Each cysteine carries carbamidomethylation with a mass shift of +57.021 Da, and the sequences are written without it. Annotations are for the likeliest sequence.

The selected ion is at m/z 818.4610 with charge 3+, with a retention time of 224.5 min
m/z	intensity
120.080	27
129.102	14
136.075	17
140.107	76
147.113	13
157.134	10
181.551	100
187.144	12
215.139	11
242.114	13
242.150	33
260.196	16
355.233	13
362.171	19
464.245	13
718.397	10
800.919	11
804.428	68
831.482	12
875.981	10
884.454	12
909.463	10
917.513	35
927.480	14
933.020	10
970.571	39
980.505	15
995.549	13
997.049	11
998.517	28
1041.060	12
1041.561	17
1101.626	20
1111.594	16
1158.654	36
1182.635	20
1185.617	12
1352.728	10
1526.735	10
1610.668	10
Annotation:
804.43 → y7
1158.65 → y10
917.51 → y8
242.15 → int(QL)
998.52 → b9
1182.64 → b11
1101.63 → y9
1041.56 → b19++ M+1
260.20 → y2
1111.59 → b10
980.51 → b9-H2O
927.48 → b8
129.10 → y1-H2O
464.25 → b8++
355.23 → int(IGK(prop))
147.11 → y1
187.14 → y3++
1041.06 → b19++
1352.73 → b13
909.46 → b8-H2O
Interpretation: EGSLK(prop)DQLALAIGK(prop)LGENMILK
Reliability: weak
Neutral mass: 2452.361 Da

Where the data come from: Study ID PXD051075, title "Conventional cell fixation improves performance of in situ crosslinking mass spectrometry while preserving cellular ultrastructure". The study's record names Escherichia coli and Homo sapiens. Recorded for this sample: strain: A549; material: cells; treatment: no fixation; dose: 1 mM labeling reagent; time: 30 min labeling; medium: Ham's F-12K with 10% FBS. Digestion: trypsin. Recorded with HCD fragmentation (instrument: Orbitrap Eclipse).